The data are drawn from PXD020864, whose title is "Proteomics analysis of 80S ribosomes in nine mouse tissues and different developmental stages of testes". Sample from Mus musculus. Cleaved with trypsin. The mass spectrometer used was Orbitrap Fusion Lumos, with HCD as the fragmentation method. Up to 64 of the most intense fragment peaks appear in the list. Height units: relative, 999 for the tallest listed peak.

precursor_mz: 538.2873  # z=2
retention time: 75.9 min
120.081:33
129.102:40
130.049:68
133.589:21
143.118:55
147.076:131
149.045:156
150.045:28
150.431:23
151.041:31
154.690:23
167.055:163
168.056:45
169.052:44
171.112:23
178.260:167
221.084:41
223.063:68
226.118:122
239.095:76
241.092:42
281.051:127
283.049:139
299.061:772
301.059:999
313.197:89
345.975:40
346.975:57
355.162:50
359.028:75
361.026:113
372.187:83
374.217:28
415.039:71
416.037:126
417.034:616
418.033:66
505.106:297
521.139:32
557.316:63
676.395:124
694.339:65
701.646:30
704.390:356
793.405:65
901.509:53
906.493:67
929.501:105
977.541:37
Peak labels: {"147.076": "y1 +Q", "372.187": "y3 +PQ", "313.197": "b2 +(carb)-IR", "557.316": "b4 +PF", "704.390": "b5 +F", "929.501": "b7 +PQ", "130.049": "y1-NH3", "355.162": "y3-NH3", "129.102": "a1", "676.395": "a5", "120.081": "imm(F)"}
Peptide call: (carb)-IRPFFPQQ - 75%
Precursor neutral mass: 1074.560 Da